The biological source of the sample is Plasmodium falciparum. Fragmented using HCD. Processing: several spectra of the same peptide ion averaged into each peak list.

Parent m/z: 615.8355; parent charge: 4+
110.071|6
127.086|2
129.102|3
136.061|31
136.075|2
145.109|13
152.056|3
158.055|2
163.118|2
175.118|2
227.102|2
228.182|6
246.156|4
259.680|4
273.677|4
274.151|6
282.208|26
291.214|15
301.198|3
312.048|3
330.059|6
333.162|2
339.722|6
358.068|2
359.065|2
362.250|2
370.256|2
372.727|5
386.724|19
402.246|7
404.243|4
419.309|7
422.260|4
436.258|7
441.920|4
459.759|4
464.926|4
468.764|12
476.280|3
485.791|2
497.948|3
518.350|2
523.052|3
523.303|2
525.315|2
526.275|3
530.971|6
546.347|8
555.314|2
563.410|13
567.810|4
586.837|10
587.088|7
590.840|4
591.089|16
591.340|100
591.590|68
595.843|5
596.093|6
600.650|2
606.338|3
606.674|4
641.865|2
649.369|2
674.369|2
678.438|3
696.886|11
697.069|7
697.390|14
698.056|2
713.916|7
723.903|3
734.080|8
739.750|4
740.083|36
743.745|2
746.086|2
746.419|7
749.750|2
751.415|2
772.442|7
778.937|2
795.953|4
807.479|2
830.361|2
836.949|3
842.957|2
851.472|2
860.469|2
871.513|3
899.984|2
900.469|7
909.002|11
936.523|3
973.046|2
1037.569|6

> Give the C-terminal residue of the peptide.
K, that is, lysine.

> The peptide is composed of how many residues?
The peptide has 14 residues.

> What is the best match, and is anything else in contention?
[iTRAQ4plex]-EK[iTRAQ4plex]PEVVS[Phospho]K[iTRAQ4plex]DEEDK[iTRAQ4plex]K[iTRAQ4plex] (0.99)

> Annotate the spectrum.
291.21 y1, 563.41 y2, 282.21 y2 2+, 678.44 y3, 339.72 y3 2+, 807.48 y4, 404.24 y4 2+, 936.52 y5, 468.76 y5 2+, 526.28 y6 2+, 441.92 y7 3+, 274.15 b1, 546.35 b2, 273.68 b2 2+, 772.44 b4, 386.72 b4 2+, 871.51 b5, 436.26 b5 2+, 485.79 b6 2+, 459.76 y5-H2O 2+, 746.42 y9-H3PO4 2+, 795.95 y10-H3PO4 2+, 860.47 y11-H3PO4 2+, 909.00 y12-H3PO4 2+, 713.92 b9-H3PO4 2+, 842.96 b11-H3PO4 2+, 900.47 b12-H3PO4 2+, 246.16 a1, 518.35 a2, 591.34 precursor-H3PO4 4+, 227.10 internal PE, 370.26 internal K[iTRAQ4plex]P, 145.11 intact tag, 591.59 precursor-H3PO4 4+ 13C